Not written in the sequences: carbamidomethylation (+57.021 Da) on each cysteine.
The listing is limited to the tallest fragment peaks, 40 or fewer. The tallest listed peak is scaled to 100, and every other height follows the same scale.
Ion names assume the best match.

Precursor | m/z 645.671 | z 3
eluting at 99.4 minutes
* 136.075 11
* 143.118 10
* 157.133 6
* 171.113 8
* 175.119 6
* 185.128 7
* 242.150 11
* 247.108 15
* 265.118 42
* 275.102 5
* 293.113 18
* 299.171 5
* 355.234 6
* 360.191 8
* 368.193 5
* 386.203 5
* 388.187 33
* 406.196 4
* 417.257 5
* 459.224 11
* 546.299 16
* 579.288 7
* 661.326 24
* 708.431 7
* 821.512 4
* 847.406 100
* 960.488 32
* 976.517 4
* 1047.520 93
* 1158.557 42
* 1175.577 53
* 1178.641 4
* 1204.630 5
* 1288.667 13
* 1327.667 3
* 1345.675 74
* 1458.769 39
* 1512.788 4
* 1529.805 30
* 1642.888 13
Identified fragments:
m/z 175.12: y1 +R
m/z 417.26: y3 +NK
m/z 546.30: y4 +E
m/z 661.33: y5 +D
m/z 847.41: y6 +W
m/z 960.49: y7 +I
m/z 1047.52: y8 +S
m/z 1175.58: y9 +Q
m/z 1288.67: y10 +L
m/z 1345.68: y11 +G
m/z 1458.77: y12 +L
m/z 1529.81: y13 +A
m/z 1642.89: y14 +L
m/z 293.11: b2 +EY
m/z 406.20: b3 +L
m/z 1158.56: y9-17
m/z 579.29: y9-18^2+
m/z 1327.67: y11-18
m/z 1512.79: y13-17
m/z 275.10: b2-18
m/z 388.19: b3-18
m/z 459.22: b4-18
m/z 265.12: a2
m/z 143.12: int. LG-28
m/z 157.13: int. LA-28
m/z 171.11: int. LG
m/z 185.13: int. LA
m/z 242.15: int. LQ
m/z 299.17: int. GLQ
m/z 355.23: int. LALG
m/z 386.20: int. GLQS
m/z 136.08: immonium Y
Peptide call: EYLALGLQSIWDENKR
How sure: 99%
Not ruled out: none in contention
PTMs: none | Elemental formula: C87H135N23O27 | Matched intensity: 93% | Bonds covered: 13 of 15 | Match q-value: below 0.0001 | Order not shown by the fragments: E1-Y2, N14-K15

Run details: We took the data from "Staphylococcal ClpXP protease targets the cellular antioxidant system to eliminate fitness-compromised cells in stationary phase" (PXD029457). Organism(s): Staphylococcus aureus. Proteolysis was carried out with trypsin. The experiment used Orbitrap Fusion Lumos as its mass spectrometer.